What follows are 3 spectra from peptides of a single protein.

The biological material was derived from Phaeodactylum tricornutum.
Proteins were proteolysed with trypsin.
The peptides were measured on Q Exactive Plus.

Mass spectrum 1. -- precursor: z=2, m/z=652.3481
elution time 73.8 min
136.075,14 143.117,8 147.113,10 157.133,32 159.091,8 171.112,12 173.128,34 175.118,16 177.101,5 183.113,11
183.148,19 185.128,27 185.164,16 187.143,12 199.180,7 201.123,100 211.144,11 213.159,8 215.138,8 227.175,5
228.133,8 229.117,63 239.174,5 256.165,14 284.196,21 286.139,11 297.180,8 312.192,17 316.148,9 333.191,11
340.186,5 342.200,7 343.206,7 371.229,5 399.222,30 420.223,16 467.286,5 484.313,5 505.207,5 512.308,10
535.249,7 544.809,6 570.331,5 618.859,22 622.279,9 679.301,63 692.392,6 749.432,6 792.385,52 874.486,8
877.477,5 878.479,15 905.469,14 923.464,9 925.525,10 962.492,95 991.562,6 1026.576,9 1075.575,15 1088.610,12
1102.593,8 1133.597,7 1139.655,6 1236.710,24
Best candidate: DLIGLIGSDSWK [very strong]
Annotation:
- IG-CO internal, 143.117
- y1, 147.113
- imm(W), 159.091
- IG internal, 171.112
- LI-CO internal, 199.180
- a2, 201.123
- LI internal, 227.175
- b2, 229.117
- LIG internal, 284.196
- y2, 333.191
- b3, 342.200
- a4, 371.229
- b4, 399.222
- y3, 420.223
- a5, 484.313
- b5, 512.308
- y4, 535.249
- y5, 622.279
- y6, 679.301
- y7, 792.385
- y8, 905.469
- y9, 962.492
- y10, 1075.575

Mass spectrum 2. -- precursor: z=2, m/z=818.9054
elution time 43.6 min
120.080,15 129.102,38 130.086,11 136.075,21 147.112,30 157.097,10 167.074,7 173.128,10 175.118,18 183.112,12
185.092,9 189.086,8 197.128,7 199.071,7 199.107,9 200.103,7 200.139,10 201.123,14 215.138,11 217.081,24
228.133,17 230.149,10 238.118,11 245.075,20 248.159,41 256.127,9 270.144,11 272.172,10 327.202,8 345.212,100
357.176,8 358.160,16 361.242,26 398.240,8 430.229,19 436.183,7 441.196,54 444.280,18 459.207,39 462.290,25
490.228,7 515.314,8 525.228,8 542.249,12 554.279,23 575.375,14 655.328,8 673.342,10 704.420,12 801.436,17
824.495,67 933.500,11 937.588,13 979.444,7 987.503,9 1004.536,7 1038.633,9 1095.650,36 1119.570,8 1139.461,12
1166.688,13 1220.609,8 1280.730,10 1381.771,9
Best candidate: LSSETDADGFVAVPTK [very strong]
Annotation:
- imm(F), 120.080
- y1-H2O, 129.102
- y1-NH3, 130.086
- y1, 147.112
- a2, 173.128
- b2-H2O, 183.112
- b2, 201.123
- y2-H2O, 230.149
- y2, 248.159
- b3-H2O, 270.144
- y3-H2O, 327.202
- y3, 345.212
- y4, 444.280
- y5, 515.314
- y9, 933.500
- y10-NH3, 987.503
- y10, 1004.536
- y11, 1119.570
- y12, 1220.609

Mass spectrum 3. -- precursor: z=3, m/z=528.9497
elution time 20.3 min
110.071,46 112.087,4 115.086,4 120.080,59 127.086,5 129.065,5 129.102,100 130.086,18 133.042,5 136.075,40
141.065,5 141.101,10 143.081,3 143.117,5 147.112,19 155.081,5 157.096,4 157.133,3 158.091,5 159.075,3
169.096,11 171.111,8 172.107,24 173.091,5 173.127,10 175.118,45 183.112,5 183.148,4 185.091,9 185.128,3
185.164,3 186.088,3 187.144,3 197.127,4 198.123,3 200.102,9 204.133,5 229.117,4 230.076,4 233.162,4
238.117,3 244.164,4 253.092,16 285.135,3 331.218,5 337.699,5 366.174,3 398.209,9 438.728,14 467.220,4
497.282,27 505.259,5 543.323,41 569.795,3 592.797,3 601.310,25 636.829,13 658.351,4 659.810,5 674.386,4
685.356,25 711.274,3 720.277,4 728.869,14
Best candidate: KSPAPLDSDTLERR [very strong]
Annotation:
- imm(R-NH3), 112.087
- b3++, 157.096
- y1-NH3, 158.091
- y1, 175.118
- b2-H2O, 198.123
- y2, 331.218
- y5++, 337.699
- y7++, 438.728
- y10-NH3++, 592.797
- y10++, 601.310
- y11++, 636.829
- y5, 674.386
- y12++, 685.356
- y13++, 728.869

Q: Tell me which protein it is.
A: MI domain-containing protein (PHATRDRAFT_47943, B7G5G1).

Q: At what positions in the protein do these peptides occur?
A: LSSETDADGFVAVPTK (913-928), KSPAPLDSDTLERR (973-986), DLIGLIGSDSWK (1148-1159).

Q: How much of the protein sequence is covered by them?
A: Covered: 42 of 1167 residues = 4%.